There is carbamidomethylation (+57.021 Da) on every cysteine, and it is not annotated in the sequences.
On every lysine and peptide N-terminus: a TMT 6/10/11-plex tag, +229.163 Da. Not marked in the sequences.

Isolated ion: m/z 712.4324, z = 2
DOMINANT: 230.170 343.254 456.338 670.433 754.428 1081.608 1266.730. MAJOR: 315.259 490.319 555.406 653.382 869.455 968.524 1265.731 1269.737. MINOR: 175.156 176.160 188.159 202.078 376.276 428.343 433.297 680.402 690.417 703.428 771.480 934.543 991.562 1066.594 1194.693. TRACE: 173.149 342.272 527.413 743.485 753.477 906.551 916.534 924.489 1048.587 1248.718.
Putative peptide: IIVDTYGGK (prob. 99%)
Chemical formula: C60[13C]8H112N12[15N]2O18
Theoretical neutral mass: 1422.8488 Da
Precursor mass error: +1.0 ppm
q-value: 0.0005
Observed mass: 1422.850 Da
Order not fixed by the main ion series: none
Explained peaks:
ion	m/z
tag ion	230.170
b1	343.254
y5	754.428
b4	670.433
y8	1081.608
b2	456.338
y7	968.524
a1	315.259
y6	869.455
y3	490.319
y4	653.382
b3	555.406
b5	771.480
y1	376.276
y2	433.297
precursor-H2O++	703.428
b6	934.543
a2	428.343
b7	991.562
b8	1048.587
b6-H2O	916.534
a6	906.551
b5-H2O	753.477
a3	527.413
a5	743.485

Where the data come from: Taxon: Chryseobacterium sp. P567. Conditions of this sample: strain: WX1; material: cells; time: 24 h; medium: doxycycline degradation medium. The sample was digested using trypsin. Instrument: Orbitrap Exploris 480, HCD.